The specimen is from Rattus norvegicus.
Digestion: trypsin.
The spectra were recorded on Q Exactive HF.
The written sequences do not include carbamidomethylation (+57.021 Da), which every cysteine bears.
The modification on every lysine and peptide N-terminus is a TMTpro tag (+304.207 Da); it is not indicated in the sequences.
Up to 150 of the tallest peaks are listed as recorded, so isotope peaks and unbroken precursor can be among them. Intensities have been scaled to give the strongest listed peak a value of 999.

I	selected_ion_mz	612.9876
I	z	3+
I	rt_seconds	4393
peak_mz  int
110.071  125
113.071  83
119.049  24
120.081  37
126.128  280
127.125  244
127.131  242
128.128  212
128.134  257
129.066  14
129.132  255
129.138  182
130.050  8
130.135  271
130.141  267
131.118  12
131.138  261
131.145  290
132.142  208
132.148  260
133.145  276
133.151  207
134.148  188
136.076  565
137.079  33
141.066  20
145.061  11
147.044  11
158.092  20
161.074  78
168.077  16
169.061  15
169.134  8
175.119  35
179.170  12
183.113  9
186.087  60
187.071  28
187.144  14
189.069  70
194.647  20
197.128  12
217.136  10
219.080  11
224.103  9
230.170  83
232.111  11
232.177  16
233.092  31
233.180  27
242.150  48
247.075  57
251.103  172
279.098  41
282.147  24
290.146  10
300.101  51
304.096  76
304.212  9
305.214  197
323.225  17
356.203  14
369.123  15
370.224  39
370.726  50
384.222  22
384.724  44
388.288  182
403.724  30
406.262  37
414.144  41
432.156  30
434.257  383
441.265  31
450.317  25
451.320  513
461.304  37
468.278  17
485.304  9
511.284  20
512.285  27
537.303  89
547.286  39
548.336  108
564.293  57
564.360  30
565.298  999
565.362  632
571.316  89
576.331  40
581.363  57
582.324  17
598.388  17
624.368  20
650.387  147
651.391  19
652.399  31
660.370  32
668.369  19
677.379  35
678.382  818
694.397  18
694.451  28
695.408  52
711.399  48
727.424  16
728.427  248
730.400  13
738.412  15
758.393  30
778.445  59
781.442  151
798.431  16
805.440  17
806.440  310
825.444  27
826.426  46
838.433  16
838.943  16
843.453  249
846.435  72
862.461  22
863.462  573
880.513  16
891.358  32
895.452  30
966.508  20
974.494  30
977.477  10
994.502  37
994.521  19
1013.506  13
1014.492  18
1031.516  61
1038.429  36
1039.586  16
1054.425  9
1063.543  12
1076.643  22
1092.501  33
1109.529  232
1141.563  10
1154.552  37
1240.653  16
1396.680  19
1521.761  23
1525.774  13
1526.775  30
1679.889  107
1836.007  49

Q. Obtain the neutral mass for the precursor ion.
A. Mass (neutral) 1835.941 Da, computed as (m/z − 1.00728) × 3.

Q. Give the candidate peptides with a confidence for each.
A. EMLQGMDYNK (high)

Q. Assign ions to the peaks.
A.
| m/z | ion |
|---|---|
| 565.298 | b2 |
| 678.382 | b3 |
| 565.362 | y2 |
| 863.462 | b5 |
| 136.076 | Y immonium |
| 451.320 | y1 |
| 434.257 | b1 |
| 806.440 | b4 |
| 131.145 | reporter |
| 126.128 | reporter |
| 133.145 | reporter |
| 130.135 | reporter |
| 130.141 | reporter |
| 131.138 | reporter |
| 132.148 | reporter |
| 128.134 | reporter |
| 129.132 | reporter |
| 843.453 | y4 |
| 728.427 | y3 |
| 127.125 | reporter |
| 127.131 | reporter |
| 1109.529 | b7 |
| 128.128 | reporter |
| 132.142 | reporter |
| 133.151 | reporter |
| 305.214 | intact tag |
| 134.148 | reporter |
| 129.138 | reporter |
| 251.103 | internal-DY-CO |
| 650.387 | a3 |
| 548.336 | y2-NH3 |
| 537.303 | a2 |
| 161.074 | internal-GM-CO |
| 304.096 | internal-GMD |
| 846.435 | b5-NH3 |
| 189.069 | internal-GM |
| 1031.516 | y6 |
| 186.087 | internal-QG |
| 778.445 | a4 |
| 247.075 | internal-MD |
| 242.150 | internal-LQ |
| 711.399 | y3-NH3 |
| 826.426 | y4-NH3 |
| 279.098 | internal-DY |
| 547.286 | b2-H2O |
| 406.262 | a1 |
| 994.502 | b6 |
| 1092.501 | b7-NH3 |
| 137.079 | Y immonium isotope |
| 660.370 | b3-H2O |
| 432.156 | internal-QGMD |
| 974.494 | y5 |
| 825.444 | y4-H2O |
| 966.508 | a6 |
| 158.092 | internal-QG-CO |
| 651.391 | a3 isotope |
| 1014.492 | y6-NH3 |
| 356.203 | y3-NH3++ |
| 1013.506 | y6-H2O |
| 219.080 | internal-MD-CO |
| 1141.563 | y7-H2O |
| 977.477 | b6-NH3 |

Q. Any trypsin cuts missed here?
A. Zero.

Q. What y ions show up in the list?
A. y1, y2, y3, y4, y5 and y6.